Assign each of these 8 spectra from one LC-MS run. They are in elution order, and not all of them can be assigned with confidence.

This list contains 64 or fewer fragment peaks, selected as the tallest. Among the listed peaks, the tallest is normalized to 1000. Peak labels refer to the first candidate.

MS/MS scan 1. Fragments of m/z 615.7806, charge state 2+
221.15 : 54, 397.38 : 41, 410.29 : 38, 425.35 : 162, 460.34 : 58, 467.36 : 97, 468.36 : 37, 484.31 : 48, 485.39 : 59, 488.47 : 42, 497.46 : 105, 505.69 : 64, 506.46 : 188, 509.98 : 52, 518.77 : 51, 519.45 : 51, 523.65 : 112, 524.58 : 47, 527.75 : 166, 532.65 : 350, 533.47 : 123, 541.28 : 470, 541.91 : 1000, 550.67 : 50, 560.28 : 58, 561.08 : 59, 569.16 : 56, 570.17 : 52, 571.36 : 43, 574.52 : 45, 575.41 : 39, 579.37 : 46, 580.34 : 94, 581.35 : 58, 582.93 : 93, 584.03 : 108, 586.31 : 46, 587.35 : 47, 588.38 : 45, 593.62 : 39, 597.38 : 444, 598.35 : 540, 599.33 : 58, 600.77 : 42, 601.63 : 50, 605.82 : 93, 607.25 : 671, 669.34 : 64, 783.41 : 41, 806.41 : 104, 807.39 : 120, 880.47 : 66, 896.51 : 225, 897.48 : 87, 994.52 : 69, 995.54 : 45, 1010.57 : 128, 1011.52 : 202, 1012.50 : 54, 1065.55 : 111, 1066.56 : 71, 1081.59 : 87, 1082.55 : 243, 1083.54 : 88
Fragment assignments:
  221.15 y(2)
  806.41 y(8)
  425.35 b(4)
  669.34 b(6)
  783.41 b(8)
  896.51 b(9)
  1010.57 b(10)
  1081.59 b(11)
  541.28 b(11)++
  397.38 a(4)
  607.25 precursor-H2O++
  897.48 b(9) isotope
Peptide candidates:
#1 SSLHPM[Oxidation]GGLNAM, probability 99%
Modified residues: oxidation on M6; Formula: C50H83N15O17S2; Mass error: -5.4 ppm; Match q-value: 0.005; Taxon: Homo sapiens

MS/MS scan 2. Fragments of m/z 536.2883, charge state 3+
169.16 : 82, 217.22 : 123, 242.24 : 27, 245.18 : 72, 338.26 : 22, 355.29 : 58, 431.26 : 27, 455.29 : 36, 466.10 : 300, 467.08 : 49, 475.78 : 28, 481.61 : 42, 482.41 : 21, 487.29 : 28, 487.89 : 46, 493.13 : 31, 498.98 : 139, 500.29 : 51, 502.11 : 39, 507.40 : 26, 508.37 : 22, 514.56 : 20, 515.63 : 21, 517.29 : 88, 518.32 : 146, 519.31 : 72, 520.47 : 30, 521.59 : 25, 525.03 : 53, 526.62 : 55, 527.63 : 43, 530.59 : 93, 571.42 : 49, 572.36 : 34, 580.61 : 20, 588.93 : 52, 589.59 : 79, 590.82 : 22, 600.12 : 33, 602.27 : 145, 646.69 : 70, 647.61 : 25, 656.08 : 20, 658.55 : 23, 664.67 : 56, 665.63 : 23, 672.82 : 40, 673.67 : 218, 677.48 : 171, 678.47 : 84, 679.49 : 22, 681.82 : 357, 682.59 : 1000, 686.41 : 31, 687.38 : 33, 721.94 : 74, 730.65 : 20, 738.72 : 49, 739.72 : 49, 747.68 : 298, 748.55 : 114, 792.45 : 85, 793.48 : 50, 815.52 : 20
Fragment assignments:
  507.40 y(4)
  677.48 y(6)
  792.45 y(7)
  588.93 y(10)++
  681.82 y(12)++
  747.68 y(13)++
  498.98 y(13)+++
  245.18 b(2)
  431.26 b(4)
  687.38 b(6)
  815.52 b(7)
  466.10 b(8)++
  602.27 y(5)-H2O
  217.22 a(2)
  530.59 precursor-H2O+++
  678.47 y(6) isotope
  793.48 y(7) isotope
Peptide candidates:
#1 IMADKQKN[Deamidated]GIKVNF, probability 95%
Modified residues: deamidation on N8; Formula: C71H119N19O21S; Mass error: -7.3 ppm; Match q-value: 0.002; Taxon: Aequorea victoria

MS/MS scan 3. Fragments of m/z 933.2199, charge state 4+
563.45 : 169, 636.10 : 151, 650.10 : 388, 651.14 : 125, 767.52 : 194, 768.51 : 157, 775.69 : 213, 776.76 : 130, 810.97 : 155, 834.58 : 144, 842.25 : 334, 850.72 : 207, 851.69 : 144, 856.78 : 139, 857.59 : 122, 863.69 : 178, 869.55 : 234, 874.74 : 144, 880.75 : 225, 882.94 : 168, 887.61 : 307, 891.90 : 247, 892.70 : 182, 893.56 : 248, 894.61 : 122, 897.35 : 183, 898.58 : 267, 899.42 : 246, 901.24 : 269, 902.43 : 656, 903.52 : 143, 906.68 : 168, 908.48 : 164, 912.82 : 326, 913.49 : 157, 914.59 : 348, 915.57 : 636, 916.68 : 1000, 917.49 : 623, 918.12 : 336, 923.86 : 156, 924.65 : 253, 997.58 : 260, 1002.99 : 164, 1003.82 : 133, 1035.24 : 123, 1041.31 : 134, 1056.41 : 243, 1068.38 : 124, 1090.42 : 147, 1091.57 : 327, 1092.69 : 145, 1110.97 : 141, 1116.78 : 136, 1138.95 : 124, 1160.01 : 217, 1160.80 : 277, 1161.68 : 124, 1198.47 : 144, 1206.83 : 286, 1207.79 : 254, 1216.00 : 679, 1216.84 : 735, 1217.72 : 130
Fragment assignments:
  563.45 y(4)
  906.68 y(7)
  1091.57 y(9)
  916.68 y(16)++
  1216.00 y(21)++
  902.43 y(23)+++
  893.56 b(8)
  650.10 b(11)++
  918.12 b(24)+++
  894.61 b(8) isotope
  1092.69 y(9) isotope
Peptide candidates:
#1 HNM[Oxidation]KVLPGMHHPIQMKPADSEKNNAVEDRKLF with an M+2 precursor, probability 40%
#2 HNMKVLPGM[Oxidation]HHPIQMKPADSEKNNAVEDRKLF with an M+2 precursor, probability 30%
#3 HNM[Oxidation]KVLPGMHHPIQMKPADSEKN[Deamidated]NAVEDRKLF with an M+1 precursor, probability 10%
#4 HNMKVLPGMHHPIQM[Oxidation]KPADSEKNNAVEDRKLF with an M+2 precursor, probability 10%
Taxon: Homo sapiens

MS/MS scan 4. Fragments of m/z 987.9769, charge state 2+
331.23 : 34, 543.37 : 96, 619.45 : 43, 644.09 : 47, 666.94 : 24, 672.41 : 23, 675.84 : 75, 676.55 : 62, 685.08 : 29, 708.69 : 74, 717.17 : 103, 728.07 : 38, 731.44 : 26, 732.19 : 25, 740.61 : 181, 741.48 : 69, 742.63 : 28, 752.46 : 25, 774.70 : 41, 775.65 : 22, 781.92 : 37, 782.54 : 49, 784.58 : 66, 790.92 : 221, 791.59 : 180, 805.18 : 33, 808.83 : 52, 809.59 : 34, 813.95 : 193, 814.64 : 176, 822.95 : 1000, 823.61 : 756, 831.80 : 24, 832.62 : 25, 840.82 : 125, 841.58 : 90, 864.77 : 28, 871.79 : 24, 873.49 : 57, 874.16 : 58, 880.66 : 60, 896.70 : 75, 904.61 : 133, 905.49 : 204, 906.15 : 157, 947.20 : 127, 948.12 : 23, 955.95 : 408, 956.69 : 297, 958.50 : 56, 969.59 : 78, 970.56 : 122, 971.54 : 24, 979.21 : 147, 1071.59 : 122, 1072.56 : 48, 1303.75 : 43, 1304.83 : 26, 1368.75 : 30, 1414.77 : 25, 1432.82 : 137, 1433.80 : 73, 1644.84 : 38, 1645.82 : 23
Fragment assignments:
  904.61 y(7)
  1303.75 y(10)
  1432.82 y(11)
  717.17 y(11)++
  774.70 y(12)++
  1644.84 y(13)
  822.95 y(13)++
  880.66 y(14)++
  331.23 b(3)
  543.37 b(5)
  672.41 b(6)
  956.69 b(8)
  1071.59 b(9)
  905.49 b(15)++
  1414.77 y(11)-H2O
  813.95 y(13)-H2O++
  782.54 b(7)-H2O
  979.21 precursor-H2O++
  1072.56 b(9) isotope
  1304.83 y(10) isotope
  1433.80 y(11) isotope
  1645.82 y(13) isotope
Peptide candidates:
#1 SKDPN[Deamidated]EKRDHM[Oxidation]VLLEF, probability 98%
Modified residues: deamidation on N5 and oxidation on M11; Formula: C85H135N23O29S; Mass error: -6.3 ppm; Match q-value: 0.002; Taxon: Aequorea victoria

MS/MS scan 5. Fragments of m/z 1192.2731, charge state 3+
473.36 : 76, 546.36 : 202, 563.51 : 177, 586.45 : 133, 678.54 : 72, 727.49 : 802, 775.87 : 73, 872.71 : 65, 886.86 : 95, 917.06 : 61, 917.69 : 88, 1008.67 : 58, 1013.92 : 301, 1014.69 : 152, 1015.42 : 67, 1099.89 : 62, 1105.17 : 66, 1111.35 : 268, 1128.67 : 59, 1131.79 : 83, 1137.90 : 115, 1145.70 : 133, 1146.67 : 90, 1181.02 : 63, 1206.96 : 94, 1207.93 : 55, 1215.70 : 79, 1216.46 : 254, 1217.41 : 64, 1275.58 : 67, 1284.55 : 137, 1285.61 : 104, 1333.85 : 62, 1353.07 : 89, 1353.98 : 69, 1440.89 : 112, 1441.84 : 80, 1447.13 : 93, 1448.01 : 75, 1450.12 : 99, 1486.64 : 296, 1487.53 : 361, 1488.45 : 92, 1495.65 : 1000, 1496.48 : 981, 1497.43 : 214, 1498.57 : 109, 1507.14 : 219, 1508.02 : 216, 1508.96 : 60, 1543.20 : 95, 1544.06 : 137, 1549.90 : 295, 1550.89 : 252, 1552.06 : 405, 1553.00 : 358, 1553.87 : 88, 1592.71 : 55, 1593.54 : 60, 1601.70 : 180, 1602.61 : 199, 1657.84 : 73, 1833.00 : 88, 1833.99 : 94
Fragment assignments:
  563.51 y(4)
  678.54 y(5)
  1333.85 y(11)
  1549.90 y(13)
  1833.00 y(16)
  917.06 y(16)++
  1215.70 y(21)++
  1284.55 y(22)++
  1353.07 y(23)++
  1447.13 y(25)++
  1495.65 y(26)++
  1552.06 y(27)++
  1601.70 y(28)++
  473.36 b(4)
  586.45 b(5)
  1008.67 b(9)
  1145.70 b(10)
  1013.92 b(18)++
  1507.14 b(27)++
  1099.89 b(29)+++
  1206.96 y(21)-H2O++
  1128.67 b(10)-NH3
  546.36 y(9)++ or y(4)-NH3
  1146.67 b(10) isotope
  1550.89 y(13) isotope
  1833.99 y(16) isotope
Peptide candidates:
#1 NMKVLPGMHHPIQMKPADSEKNNAVEDRKLF, probability 90%
Modified residues: none; Formula: C155H252N46O45S3; Mass error: -0.9 ppm; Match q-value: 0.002; Taxon: Homo sapiens

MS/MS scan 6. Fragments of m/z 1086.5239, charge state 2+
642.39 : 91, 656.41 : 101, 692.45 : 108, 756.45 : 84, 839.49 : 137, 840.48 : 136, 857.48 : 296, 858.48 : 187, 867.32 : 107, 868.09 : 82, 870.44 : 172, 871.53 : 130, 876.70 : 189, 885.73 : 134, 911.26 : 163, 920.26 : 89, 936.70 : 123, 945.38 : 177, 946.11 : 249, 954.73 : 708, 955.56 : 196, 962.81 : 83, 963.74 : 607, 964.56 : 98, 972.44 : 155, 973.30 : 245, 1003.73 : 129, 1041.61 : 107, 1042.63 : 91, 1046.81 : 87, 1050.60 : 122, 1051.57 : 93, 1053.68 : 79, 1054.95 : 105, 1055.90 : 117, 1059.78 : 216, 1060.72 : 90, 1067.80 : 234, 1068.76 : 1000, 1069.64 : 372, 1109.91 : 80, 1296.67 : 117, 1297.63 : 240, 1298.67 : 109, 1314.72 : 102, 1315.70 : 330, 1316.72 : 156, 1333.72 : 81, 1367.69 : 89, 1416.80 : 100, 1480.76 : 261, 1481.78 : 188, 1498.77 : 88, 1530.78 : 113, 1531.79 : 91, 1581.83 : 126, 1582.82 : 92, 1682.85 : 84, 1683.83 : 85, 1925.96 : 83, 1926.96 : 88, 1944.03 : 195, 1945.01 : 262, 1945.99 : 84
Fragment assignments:
  692.45 y(7)
  876.70 y(9)
  973.30 y(10)
  1315.70 y(14)
  1416.80 y(15)
  1530.78 y(16)
  642.39 b(8)
  756.45 b(9)
  857.48 b(10)
  954.73 b(11)
  1041.61 b(12)
  1296.67 b(15)
  1367.69 b(16)
  1480.76 b(17)
  1581.83 b(18)
  1682.85 b(19)
  1944.03 b(22)
  1297.63 y(14)-H2O
  839.49 b(10)-H2O
  1925.96 b(22)-H2O
  858.48 b(10) isotope
  955.56 b(11) isotope
  1298.67 y(14)-H2O isotope
  1316.72 y(14) isotope
  1481.78 b(17) isotope
  1531.79 y(16) isotope
  1582.82 b(18) isotope
  1683.83 b(19) isotope
  1945.01 b(22) isotope
Peptide candidates:
#1 AAAASAAQNTPSGTN[Ammonia-loss]ALTTSSSPL, probability 75%
#2 another sequence or form, probability 25%

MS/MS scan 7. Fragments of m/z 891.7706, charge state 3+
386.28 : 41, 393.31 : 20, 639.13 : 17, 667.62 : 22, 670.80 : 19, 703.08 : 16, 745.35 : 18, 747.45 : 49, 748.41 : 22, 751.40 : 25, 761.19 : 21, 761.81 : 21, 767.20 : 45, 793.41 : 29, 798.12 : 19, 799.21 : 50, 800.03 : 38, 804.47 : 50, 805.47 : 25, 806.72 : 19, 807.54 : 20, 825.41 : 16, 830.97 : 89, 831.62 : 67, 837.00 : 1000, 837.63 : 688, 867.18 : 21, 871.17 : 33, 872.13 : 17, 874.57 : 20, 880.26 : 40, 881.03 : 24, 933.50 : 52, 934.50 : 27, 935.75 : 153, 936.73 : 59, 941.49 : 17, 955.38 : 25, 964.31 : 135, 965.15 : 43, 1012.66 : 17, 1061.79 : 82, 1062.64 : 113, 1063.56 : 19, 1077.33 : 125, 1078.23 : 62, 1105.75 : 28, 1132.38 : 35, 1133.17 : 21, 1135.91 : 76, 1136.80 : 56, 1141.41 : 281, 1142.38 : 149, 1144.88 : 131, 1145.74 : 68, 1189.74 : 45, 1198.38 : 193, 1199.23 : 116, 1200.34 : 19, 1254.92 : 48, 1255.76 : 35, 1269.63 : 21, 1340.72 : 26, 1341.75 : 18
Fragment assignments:
  393.31 y(3)
  747.45 y(7)
  804.47 y(8)
  933.50 y(9)
  1061.79 y(10)
  1189.74 y(11)
  767.20 y(16)++
  867.18 y(18)++
  941.49 b(8)
  1269.63 b(12)
  1340.72 b(13)
  871.17 b(17)++
  935.75 b(18)++
  964.31 b(19)++
  1077.33 b(21)++
  1105.75 b(22)++
  1141.41 b(23)++
  1198.38 b(24)++
  1254.92 b(25)++
  837.00 b(25)+++
  748.41 y(7) isotope
  805.47 y(8) isotope
  934.50 y(9) isotope
  1341.75 b(13) isotope
Peptide candidates:
#1 N[Deamidated]QNLLTQQSIGAAGSQKEGPEGANLF, probability 55%
#2 NQN[Deamidated]LLTQQSIGAAGSQKEGPEGANLF, probability 25%
#3 NQNLLTQ[Deamidated]QSIGAAGSQKEGPEGANLF, probability 5%
#4 NQNLLTQQ[Deamidated]SIGAAGSQKEGPEGANLF, probability 5%
The fragments leave the site open.
Taxon: Homo sapiens

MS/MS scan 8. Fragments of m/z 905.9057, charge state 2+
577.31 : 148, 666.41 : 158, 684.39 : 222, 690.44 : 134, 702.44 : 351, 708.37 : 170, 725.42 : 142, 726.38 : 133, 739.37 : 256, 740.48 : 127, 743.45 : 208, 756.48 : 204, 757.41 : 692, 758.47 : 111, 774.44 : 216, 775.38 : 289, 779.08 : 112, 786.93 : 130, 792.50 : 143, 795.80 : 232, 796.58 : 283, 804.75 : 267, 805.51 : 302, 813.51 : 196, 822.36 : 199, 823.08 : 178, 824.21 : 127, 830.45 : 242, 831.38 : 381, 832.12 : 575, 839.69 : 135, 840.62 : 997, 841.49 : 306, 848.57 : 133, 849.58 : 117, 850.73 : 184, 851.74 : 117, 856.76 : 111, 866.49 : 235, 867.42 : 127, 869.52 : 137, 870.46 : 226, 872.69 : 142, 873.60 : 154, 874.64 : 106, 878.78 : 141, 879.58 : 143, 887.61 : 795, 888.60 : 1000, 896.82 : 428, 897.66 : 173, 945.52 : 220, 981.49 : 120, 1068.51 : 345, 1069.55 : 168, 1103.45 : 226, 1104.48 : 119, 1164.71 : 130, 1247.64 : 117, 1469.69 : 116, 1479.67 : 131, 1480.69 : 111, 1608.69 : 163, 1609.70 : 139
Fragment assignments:
  708.37 y(7)
  866.49 y(9)
  981.49 y(10)
  1068.51 y(11)
  1469.69 y(16)
  743.45 b(9)
  830.45 b(10)
  945.52 b(11)
  1103.45 b(13)
  1247.64 b(15)
  1479.67 b(17)
  1608.69 b(18)
  725.42 b(9)-H2O
  813.51 b(10)-NH3
  896.82 precursor-H2O++
  867.42 y(9) isotope
  1069.55 y(11) isotope
  1104.48 b(13) isotope
  1480.69 b(17) isotope
  1609.70 b(18) isotope
Peptide candidates:
#1 NGGLGSSGLSN[Deamidated]GTGSTMEAL, probability 90%
Modified residues: deamidation on N11; Formula: C71H119N21O32S; Mass error: -4.5 ppm; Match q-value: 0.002; Taxon: Homo sapiens

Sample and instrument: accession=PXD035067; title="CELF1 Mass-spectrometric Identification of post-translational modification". The sample material stems from Homo sapiens. The sample: strain: MCF-10A; material: cells, GFP-CELF1 immunoprecipitate gel band; genotype: overexpression of GFP-tagged wild-type CELF1; extract: chymotrypsin digest. Enzymatic digestion was performed using chymotrypsin. The measurements used Orbitrap Fusion Lumos as the mass spectrometer and CID for fragmentation. The fragment scans are low resolution (about ±0.5 m/z).